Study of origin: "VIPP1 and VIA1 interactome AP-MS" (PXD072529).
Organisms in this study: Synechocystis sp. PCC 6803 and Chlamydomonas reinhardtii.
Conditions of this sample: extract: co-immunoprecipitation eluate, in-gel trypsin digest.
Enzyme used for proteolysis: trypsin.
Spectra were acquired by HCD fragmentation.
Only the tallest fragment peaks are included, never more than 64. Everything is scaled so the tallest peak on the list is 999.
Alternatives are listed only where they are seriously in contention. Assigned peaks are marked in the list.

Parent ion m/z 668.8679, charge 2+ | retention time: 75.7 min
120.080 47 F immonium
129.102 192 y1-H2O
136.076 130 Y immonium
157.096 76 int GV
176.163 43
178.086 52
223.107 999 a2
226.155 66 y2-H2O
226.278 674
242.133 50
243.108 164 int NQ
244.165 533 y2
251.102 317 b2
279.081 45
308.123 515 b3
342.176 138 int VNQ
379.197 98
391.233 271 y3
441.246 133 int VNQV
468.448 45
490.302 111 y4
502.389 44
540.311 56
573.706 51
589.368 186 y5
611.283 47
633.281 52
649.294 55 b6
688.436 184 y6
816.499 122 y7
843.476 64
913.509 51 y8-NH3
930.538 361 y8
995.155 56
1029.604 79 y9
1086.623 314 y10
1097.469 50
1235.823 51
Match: SYGVNQVVVFPK
Conf.: 0.99
Other candidates: none
Modified residues: none | Intensity explained: 77% | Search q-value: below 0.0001 | Neutral mass: 1335.721 Da